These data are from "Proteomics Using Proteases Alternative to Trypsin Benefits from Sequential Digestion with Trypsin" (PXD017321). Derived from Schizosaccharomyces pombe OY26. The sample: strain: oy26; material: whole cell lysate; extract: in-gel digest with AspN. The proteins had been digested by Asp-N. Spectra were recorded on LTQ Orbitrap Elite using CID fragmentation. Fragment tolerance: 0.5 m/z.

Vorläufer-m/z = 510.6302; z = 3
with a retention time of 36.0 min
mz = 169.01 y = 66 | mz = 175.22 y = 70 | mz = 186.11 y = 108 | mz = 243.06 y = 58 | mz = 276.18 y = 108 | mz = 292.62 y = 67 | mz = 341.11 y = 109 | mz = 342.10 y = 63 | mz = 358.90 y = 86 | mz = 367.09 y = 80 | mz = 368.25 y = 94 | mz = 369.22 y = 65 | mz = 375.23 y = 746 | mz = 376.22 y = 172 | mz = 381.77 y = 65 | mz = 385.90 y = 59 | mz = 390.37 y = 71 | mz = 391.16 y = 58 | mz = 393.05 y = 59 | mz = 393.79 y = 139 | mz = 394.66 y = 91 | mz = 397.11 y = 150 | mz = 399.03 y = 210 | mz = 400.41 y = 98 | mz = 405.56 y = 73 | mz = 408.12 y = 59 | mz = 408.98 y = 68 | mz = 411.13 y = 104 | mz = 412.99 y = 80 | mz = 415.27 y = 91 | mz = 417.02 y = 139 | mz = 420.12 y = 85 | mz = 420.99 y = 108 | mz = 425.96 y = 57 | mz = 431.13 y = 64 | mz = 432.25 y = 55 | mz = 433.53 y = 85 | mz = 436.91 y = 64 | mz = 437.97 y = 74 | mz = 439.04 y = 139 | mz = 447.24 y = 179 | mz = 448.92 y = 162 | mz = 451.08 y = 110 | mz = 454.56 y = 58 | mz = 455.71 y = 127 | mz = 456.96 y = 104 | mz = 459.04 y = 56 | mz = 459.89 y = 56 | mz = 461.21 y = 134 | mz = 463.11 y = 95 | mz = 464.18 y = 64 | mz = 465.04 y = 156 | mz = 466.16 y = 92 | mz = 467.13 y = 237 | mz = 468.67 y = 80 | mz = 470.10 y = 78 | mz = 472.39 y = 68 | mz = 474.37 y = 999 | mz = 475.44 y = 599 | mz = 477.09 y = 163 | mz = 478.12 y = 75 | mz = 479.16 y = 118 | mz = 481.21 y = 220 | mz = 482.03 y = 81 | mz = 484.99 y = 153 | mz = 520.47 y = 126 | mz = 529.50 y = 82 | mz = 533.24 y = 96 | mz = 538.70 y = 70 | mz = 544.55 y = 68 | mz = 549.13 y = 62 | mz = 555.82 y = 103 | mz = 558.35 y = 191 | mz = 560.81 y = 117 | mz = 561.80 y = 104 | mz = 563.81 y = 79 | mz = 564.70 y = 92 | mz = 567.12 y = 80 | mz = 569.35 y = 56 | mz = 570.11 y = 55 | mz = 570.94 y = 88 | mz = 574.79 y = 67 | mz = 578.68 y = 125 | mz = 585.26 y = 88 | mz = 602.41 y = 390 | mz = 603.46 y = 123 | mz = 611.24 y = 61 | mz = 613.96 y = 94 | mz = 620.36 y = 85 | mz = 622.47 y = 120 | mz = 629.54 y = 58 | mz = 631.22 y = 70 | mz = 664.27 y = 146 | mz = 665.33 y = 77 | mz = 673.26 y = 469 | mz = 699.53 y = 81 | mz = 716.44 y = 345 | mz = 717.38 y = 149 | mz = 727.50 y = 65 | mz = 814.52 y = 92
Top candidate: ANTKKSAINQVVTR
Reliability: 99%
Elemental formula: C64H116N22O21
Calculated monoisotopic mass: 1528.8685 Da
Precursor mass error: +0.2 ppm
Intensity explained: 36%
From protein: Large ribosomal subunit protein eL31 (rpl31, Q9URX6)
Protein positions: 2-15
Protein's organism: Schizosaccharomyces pombe
Precursor neutral mass: 1528.869 Da
Residues the ladder does not order: A1-N2, K5-S6, A7-I8
Fragment assignments: y4+ (474.37); y3+ (375.23); y12++ (673.26); y5+ (602.41); y6+ (716.44); y10++ (558.35); y3+ iso1 (376.22); b9++ (465.04); y6+ iso1 (717.38); b11++ (578.68); y5+ iso1 (603.46); y11++ (622.47); y8++ (451.08); y2+ (276.18); b2+ (186.11); b8+ (814.52); b4+ or y7++ (415.27); y1+ (175.22)